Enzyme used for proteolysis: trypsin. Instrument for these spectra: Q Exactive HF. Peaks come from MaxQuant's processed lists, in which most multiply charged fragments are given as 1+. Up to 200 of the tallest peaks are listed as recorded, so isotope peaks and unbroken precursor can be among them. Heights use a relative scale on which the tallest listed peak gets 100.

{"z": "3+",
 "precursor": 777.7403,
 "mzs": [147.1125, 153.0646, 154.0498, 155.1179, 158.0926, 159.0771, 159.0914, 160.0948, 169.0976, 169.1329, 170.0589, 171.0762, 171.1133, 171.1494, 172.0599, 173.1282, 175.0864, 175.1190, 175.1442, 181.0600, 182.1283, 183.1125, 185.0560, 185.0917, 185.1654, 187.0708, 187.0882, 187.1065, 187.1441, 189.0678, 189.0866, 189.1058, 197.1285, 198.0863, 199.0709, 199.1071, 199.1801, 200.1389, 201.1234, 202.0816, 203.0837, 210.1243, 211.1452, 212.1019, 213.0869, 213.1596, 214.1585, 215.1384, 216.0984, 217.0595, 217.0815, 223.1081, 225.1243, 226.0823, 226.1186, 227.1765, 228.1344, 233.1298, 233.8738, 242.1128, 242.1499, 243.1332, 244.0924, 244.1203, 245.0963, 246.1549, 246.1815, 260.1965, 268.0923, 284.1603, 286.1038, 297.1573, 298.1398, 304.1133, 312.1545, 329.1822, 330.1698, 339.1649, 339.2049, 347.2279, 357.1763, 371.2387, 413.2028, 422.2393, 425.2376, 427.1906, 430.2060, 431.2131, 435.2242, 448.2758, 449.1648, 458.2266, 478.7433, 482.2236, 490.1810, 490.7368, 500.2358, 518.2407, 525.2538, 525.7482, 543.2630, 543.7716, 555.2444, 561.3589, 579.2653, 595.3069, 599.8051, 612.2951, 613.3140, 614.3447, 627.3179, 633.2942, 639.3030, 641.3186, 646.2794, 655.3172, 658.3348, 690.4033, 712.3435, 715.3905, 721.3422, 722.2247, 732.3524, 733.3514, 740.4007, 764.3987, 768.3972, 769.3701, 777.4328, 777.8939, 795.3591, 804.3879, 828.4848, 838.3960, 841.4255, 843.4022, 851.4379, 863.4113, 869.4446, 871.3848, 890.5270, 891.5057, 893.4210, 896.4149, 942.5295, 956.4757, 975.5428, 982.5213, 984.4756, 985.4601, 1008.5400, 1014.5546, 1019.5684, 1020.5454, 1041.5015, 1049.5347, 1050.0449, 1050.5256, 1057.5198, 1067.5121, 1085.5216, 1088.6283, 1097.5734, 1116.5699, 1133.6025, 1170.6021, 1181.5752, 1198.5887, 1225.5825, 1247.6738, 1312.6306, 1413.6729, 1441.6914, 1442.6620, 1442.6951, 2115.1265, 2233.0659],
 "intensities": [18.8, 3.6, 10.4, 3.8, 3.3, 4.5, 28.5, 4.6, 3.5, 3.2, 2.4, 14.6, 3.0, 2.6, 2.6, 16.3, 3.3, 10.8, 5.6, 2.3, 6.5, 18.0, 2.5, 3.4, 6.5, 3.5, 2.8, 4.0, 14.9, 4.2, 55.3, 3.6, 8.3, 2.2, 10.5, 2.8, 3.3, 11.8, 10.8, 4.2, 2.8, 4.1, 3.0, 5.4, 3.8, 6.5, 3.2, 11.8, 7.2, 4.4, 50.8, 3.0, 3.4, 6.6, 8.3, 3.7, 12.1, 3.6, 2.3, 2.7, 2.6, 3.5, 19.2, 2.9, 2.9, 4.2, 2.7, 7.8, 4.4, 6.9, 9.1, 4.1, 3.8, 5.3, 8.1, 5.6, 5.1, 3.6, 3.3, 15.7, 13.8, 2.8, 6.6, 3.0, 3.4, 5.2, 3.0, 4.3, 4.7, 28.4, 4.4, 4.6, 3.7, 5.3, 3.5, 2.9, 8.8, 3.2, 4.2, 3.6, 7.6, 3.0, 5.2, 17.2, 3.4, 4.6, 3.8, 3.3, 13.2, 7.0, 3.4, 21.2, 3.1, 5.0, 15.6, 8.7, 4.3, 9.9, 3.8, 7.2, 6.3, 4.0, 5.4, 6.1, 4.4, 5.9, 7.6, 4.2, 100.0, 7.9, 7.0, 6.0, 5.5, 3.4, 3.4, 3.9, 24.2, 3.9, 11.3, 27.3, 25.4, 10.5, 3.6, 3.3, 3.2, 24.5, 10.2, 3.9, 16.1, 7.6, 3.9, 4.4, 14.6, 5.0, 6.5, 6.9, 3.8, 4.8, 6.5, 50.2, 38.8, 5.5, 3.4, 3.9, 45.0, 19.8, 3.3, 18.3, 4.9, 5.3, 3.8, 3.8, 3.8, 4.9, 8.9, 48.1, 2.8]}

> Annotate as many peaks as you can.
189.0866 is a2; 217.0815 is b2; 1067.5121 is b10-H2O; 2115.1265 is y19; 1133.6025 is y10; 1085.5216 is b10; 448.2758 is y4; 871.3848 is b8; 956.4757 is a9; 244.0924 is int. NE; 147.1125 is y1; 183.1125 is int. IS-H2O; 561.3589 is y5; 173.1282 is int. IS-CO; 984.4756 is b9; 347.2279 is y3; 646.2794 is b6; 187.1441 is int. IT-CO; 1019.5684 is y9; 357.1763 is int. INE; 228.1344 is int. IN; 215.1384 is int. IT; 200.1389 is int. IN-CO; 201.1234 is int. IS; 199.0709 is b2-H2O; 690.4033 is y6; 286.1038 is b3-H2O; 226.1186 is int. PQ; 197.1285 is int. IT-H2O; 260.1965 is y2; 543.2630 is b10 2+; 216.0984 is int. NE-CO; 226.0823 is int. NE-H2O; 1057.5198 is a10; 721.3422 is b13 2+; 329.1822 is int. TIN; 304.1133 is b3; 427.1906 is b8-H2O 2+; 458.2266 is int. TINE; 159.0771 is int. GE-CO; 1014.5546 is y18 2+; 431.2131 is int. SEIT; 769.3701 is b14-NH3 2+; 1116.5699 is y10-NH3; 1441.6914 is b13; 599.8051 is b11 2+; 712.3435 is b13-H2O 2+; 339.1649 is int. INE-H2O; 490.1810 is b5; 187.0708 is int. GE; 243.1332 is int. EI; 225.1243 is int. EI-H2O; 1181.5752 is b11-NH3; 339.2049 is int. PQI; 430.2060 is int. SGER; 245.0963 is int. NE iso1; 242.1499 is int. QI

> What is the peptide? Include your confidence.
  SESGERPQITINEISEITSIK | confident

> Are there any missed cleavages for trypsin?
Missed cleavages: none.

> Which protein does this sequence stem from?
Histone acetyltransferase KAT5 (KAT5, Q92993), residues 431 to 451.

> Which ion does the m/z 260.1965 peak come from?
m/z 260.1965 is labelled y2, which refers to the last 2 residues (IK), charge 1+.